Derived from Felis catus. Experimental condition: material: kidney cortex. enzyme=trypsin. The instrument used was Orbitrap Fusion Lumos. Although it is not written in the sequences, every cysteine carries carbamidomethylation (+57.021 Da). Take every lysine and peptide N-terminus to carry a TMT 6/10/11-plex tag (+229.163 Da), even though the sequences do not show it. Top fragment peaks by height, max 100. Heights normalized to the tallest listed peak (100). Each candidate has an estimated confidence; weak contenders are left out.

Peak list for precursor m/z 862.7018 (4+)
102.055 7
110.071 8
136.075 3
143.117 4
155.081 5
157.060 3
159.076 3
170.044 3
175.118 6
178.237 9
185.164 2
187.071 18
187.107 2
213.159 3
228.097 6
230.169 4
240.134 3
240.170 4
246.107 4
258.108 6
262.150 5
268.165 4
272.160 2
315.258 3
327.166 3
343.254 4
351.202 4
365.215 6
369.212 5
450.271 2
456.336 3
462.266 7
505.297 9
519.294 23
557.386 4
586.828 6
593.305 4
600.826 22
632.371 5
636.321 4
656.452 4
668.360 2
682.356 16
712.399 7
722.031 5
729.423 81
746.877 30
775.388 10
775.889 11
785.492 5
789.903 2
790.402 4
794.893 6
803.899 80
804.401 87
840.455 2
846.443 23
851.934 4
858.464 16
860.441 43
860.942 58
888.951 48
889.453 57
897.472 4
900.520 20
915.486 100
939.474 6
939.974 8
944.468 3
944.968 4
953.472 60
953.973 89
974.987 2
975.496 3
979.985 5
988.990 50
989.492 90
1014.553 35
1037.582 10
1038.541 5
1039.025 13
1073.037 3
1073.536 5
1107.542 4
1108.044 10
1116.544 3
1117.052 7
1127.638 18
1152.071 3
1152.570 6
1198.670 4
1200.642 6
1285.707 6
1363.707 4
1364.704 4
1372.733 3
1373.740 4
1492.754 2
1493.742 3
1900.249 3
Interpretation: ILTVEDHYYEGGIGEAVSSALVGEPGITVSR (0.99)
Elemental formula: C150[13C]4H244N37[15N]O51
Matched intensity: 89%
Bond coverage: 28 of 30
Protein match: Transketolase (TKT, A0ABI7YVR3)
Order not fixed by the main ion series: G26-I27, T28-V29
Explained peaks:
175.12  y1
262.15  y2
462.27  y4
632.37  y6
729.42  y7
365.22  y7^2
858.46  y8
915.49  y9
1014.55  y10
1127.64  y11
1198.67  y12
1285.71  y13
1372.73  y14
343.25  b1
456.34  b2
557.39  b3
656.45  b4
785.49  b5
900.52  b6
1037.58  b7
519.29  b7^2
1200.64  b8
600.83  b8^2
1363.71  b9
682.36  b9^2
1492.75  b10
746.88  b10^2
775.39  b11^2
803.90  b12^2
860.44  b13^2
888.95  b14^2
953.47  b15^2
988.99  b16^2
712.40  y7-NH3
840.46  y8-H2O
897.47  y9-H2O
794.89  b12-H2O^2
944.47  b15-H2O^2
979.99  b16-H2O^2
1073.04  b18-H2O^2
1116.54  b19-H2O^2
1152.07  b20-H2O^2
315.26  a1
155.08  PG internal
159.08  SA internal
185.16  LV-CO internal
187.07  EG internal
187.11  VS internal
213.16  LV internal
228.10  SSA-H2O internal
246.11  SSA internal
258.11  GEA internal
268.17  PGI internal
272.16  SAL internal
369.21  PGIT internal
102.06  immonium E
110.07  immonium H
136.08  immonium Y
230.17  intact tag
775.89  b11^2 M+1
804.40  b12^2 M+1
860.94  b13^2 M+1
889.45  b14^2 M+1
944.97  b15-H2O^2 M+1
953.97  b15^2 M+1
989.49  b16^2 M+1
1073.54  b18-H2O^2 M+1
1152.57  b20-H2O^2 M+1
1364.70  b9 M+1
1373.74  y14 M+1